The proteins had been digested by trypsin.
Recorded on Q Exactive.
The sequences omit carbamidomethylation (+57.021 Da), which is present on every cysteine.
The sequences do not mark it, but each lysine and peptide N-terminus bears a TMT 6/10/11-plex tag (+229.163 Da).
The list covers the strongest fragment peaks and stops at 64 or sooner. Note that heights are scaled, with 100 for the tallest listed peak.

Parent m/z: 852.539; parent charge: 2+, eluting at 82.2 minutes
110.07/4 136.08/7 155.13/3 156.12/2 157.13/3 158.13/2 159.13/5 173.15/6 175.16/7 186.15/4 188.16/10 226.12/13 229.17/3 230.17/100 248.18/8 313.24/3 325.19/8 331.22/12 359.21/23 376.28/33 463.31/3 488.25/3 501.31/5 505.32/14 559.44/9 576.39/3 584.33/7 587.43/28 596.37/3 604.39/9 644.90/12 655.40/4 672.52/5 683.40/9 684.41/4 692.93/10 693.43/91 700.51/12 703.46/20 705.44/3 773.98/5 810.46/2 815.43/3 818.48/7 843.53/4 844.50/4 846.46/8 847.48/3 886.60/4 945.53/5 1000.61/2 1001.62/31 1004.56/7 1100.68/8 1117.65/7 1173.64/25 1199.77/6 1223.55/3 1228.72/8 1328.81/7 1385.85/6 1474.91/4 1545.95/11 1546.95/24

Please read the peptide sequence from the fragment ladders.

The precursor, m/z 852.539 with charge state 2+, has neutral mass 1703.063 Da.

The y ions, taken from the C-terminus, build up from water plus a proton (19.018):
y1 376.28: +357.26 = K(+229.16)
y2 505.32: +129.04 = E
y3 604.39: +99.07 = V
y4 703.46: +99.07 = V
y5 818.48: +115.02 = D
y6 1004.56: +186.08 = W
y7 1117.65: +113.09 = L/I
Subtracting the last y ion from MH+: 586.42 = K(+229.16) with the terminal +229.16

b series | from N-terminus | start H+ (1.007):
b1 587.43: +586.42 = K(+229.16) with the terminal +229.16
b2 700.51: +113.08 = L/I
b3 886.60: +186.09 = W
b4 1001.62: +115.02 = D
b5 1100.68: +99.06 = V
b6 1199.77: +99.09 = V
b7 1328.81: +129.04 = E
Step from the last b ion to MH+ less water: 357.25 = K(+229.16)

Result: KIWDVVEK, 1703.059 Da (calculated). Note that the steps do not separate L from I.

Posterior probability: 99%
Assigned peaks:
tag ion: 230.17
y1: 376.28
b4(2+): 501.31
y2: 505.32
a1: 559.44
b1: 587.43
y3: 604.39
a2: 672.52
b2: 700.51
y4: 703.46
y5: 818.48
parent-H2O(2+): 843.53
b3: 886.60
b4: 1001.62
y6: 1004.56
b5: 1100.68
y7: 1117.65
b6: 1199.77
b7: 1328.81
Probably mixed in: EPQVYVLDPPKEELSK (3+, m/z 853.50): y2 463.31, y3 576.39, b3 584.33, b4 683.40, y4 705.44, b5 846.46, b8 1173.64, y8 1385.85